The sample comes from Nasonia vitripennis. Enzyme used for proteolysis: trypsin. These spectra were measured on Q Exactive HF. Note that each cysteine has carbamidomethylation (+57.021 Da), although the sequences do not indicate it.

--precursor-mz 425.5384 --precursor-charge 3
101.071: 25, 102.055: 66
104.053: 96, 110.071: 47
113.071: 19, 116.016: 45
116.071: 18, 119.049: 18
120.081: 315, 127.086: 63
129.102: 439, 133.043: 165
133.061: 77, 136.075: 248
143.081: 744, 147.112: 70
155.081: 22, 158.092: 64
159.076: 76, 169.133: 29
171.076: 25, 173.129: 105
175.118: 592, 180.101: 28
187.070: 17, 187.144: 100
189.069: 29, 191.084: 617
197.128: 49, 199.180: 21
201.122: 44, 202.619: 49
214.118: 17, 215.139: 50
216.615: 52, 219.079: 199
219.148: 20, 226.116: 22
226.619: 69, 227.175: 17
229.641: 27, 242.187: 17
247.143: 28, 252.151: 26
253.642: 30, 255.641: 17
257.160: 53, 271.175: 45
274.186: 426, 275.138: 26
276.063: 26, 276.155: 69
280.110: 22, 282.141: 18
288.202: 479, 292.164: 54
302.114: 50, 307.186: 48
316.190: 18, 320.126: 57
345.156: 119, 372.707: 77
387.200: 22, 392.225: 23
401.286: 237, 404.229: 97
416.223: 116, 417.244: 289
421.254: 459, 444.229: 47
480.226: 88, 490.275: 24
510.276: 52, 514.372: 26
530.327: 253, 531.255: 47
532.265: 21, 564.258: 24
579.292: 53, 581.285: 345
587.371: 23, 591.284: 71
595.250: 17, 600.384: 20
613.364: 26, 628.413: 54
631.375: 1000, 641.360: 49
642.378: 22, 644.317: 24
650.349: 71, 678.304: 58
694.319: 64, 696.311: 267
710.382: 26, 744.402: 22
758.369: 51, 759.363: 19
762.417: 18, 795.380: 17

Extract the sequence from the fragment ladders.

With m/z 425.5384 and charge 3+, the precursor has a neutral mass of 1273.593 Da.

For the y series, read from the C-terminus and start from water plus a proton (19.018):
y1 175.118: +156.100 = R
y2 274.186: +99.068 = V
y3 421.254: +147.068 = F
y4 581.285: +160.031 = C(+57.02)
y5 696.311: +115.026 = D
y6 795.380: +99.069 = V
Gap from the last y ion to MH+: 479.22 = an unassigned stretch

b ions: N-terminus first, starting mass one proton (1.007):
b2 292.164: +291.157 = possibly K + Y
b4 480.226: +188.062 = possibly G + M, or S + T
b5 579.292: +99.066 = V
b6 694.319: +115.027 = D

The steps fix (291.157 Da)(188.062 Da)VDCFVR, where a mass stands for residues that they leave open.

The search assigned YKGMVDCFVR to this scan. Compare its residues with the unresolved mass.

The gap of 291.157 is YK, calculated 291.158.
The gap of 188.062 is GM, calculated 188.062.
Its calculated mass is 1273.595 Da, and the precursor gives 1273.593.

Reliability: 95%
Ion assignments:
ion	m/z
y1	175.118
y2	274.186
y3	421.254
y4	581.285
y5	696.311
y6	795.380
b2	292.164
b4	480.226
b5	579.292
b6	694.319
y1-NH3	158.092
y2-NH3	257.160
y3-NH3	404.229
y3-NH3++	202.619
y4-NH3	564.258
y5-H2O	678.304
b2-NH3	275.138
M immonium	104.053
F immonium	120.081
C(cam) immonium	133.043
Y immonium	136.075